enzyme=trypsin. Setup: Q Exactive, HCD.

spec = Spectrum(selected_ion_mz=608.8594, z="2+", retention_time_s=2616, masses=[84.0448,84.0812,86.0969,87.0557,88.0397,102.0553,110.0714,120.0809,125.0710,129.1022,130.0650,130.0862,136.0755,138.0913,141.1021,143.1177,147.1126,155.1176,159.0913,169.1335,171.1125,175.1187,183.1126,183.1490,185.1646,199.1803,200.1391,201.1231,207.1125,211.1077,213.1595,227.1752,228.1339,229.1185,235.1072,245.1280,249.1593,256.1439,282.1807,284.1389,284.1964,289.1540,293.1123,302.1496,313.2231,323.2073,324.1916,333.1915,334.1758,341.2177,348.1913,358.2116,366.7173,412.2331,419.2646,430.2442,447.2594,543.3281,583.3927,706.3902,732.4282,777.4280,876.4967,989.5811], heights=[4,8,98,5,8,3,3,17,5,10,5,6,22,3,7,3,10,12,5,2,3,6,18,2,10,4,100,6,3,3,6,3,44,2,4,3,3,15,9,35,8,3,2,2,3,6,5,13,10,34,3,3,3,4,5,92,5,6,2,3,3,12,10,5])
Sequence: NLLVAYIPWK, firm
Formula: C61H93N13O13
Monoisotopic mass: 1215.7016 Da
Cleavages seen: 8 of 9
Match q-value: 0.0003
Neutral mass: 1215.704 Da
Order not fixed by the main ion series: N1-L2
Fragment assignments: imm(K-NH3) (84.0812), imm(L/I) (86.0969), a1 (87.0557), y1-H2O (129.1022), y1-NH3 (130.0862), imm(Y) (136.0755), internal-VA-CO (143.1177), y1 (147.1126), imm(W) (159.0913), internal-VA (171.1125), internal-LV-CO (185.1646), internal-LL-CO (199.1803), a2 (200.1391), internal-AY-CO (207.1125), b2-NH3 (211.1077), internal-LV (213.1595), internal-LL (227.1752), b2 (228.1339), internal-AY (235.1072), internal-PW-CO (256.1439), internal-PW (284.1389), internal-LVA (284.1964), a3 (313.2231), b3-H2O (323.2073), b3-NH3 (324.1916), y2 (333.1915), internal-VAY (334.1758), b3 (341.2177), internal-AYI (348.1913), y3-H2O (412.2331), y3 (430.2442), internal-LVAY (447.2594), y4 (543.3281), y5 (706.3902), y6 (777.4280), y7 (876.4967), y8 (989.5811)